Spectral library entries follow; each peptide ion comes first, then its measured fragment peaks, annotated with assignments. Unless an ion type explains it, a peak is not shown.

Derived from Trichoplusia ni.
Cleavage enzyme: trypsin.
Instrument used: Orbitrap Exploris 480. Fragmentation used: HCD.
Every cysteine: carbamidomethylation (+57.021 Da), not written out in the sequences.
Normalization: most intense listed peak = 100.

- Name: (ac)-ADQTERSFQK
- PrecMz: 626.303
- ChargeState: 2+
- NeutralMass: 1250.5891
129.102: 100 y1-H2O
895.464: 97 y7
977.432: 94 b8
147.113: 85 y1
1105.491: 84 b9
949.438: 66 a8
130.086: 63 y1-NH3
617.790: 52 precursor-NH3 2+
244.093: 49 internal DQ
258.145: 49 y2-NH3
120.081: 49 immonium F
830.364: 47 b7
503.752: 44 y8-NH3 2+
569.778: 44 y9 2+
229.082: 42 b2
794.416: 40 y6
1077.496: 40 a9
512.264: 40 y8 2+
878.436: 30 y7-NH3
257.161: 29 y2-H2O
665.374: 25 y5
743.332: 25 b6
617.297: 24 precursor-H2O 2+
1023.523: 23 y8
1138.549: 21 y9
1006.496: 20 y8-NH3
275.171: 20 y2
561.265: 16 y9-NH3 2+
777.391: 15 y6-NH3
503.260: 14 y8-H2O 2+
802.371: 13 a7
357.140: 13 b3
509.272: 13 y4
458.187: 11 b4
959.423: 11 b8-H2O
812.351: 10 b7-H2O
1122.519: 9 y9-NH3 M+1
448.234: 9 y7 2+
440.177: 9 b4-H2O
1121.524: 8 y9-NH3
1088.467: 8 b9-NH3
648.348: 7 y5-NH3
Chance of being right: 0.99

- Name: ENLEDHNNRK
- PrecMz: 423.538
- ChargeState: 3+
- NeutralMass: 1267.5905
334.683: 100 y5 2+
447.712: 96 y7-H2O 2+
129.102: 76 y1-H2O
392.196: 73 y6 2+
513.258: 54 y8 2+
531.300: 49 y4
130.086: 47 y1-NH3
456.715: 44 y7 2+
226.082: 34 b2-H2O
570.279: 32 y9 2+
147.113: 31 y1
561.772: 28 y9-NH3 2+
668.359: 24 y5
783.387: 22 y6
383.190: 22 y6-H2O 2+
380.525: 19 y9 3+
Chance of being right: 0.99

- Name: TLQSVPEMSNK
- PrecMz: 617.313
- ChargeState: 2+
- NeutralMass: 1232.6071
705.324: 100 y6
187.144: 80 a2
891.424: 27 y8
501.239: 25 y9-H2O 2+
1002.459: 23 y9-NH3
479.227: 17 y4
129.102: 16 y1-H2O
227.103: 14 internal PE
215.139: 14 b2
147.113: 14 y1
1019.486: 13 y9
353.165: 12 y6 2+
348.189: 11 y3
198.087: 9 internal QS-H2O
358.144: 8 internal PEM
804.389: 8 y7
412.219: 7 b4-H2O
130.086: 7 y1-NH3
216.098: 7 internal QS
687.310: 6 y6-H2O
343.197: 6 b3
559.219: 6 internal PEMSN
688.297: 5 y6-NH3
608.273: 5 y5
261.155: 4 y2
1001.475: 4 y9-H2O
244.129: 3 y2-NH3
242.150: 3 internal LQ
430.227: 3 b4
Chance of being right: 0.99

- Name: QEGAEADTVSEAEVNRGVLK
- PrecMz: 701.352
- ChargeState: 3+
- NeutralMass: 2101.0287
147.113: 100 y1
1201.656: 97 y11
369.141: 93 b4-NH3
695.348: 80 precursor-H2O 3+
794.421: 78 y15 2+
298.104: 77 b3-NH3
985.582: 74 y9
922.971: 69 y18 2+
759.408: 69 y14 2+ M+1
858.943: 68 y16 2+
241.082: 59 b2-NH3
260.197: 56 y2
230.113: 56 a2
258.108: 56 b2
849.939: 56 y16-H2O 2+
758.903: 51 y14 2+
914.543: 50 y8
1114.623: 49 y10
129.102: 48 y1-H2O
601.334: 45 y11 2+
686.430: 39 y6
129.066: 36 internal GA
498.184: 36 b5-NH3
240.097: 34 b2-H2O
784.311: 30 b8-H2O
201.087: 29 internal AE
270.109: 27 internal ADT-H2O
288.120: 24 internal ADT
Chance of being right: 0.99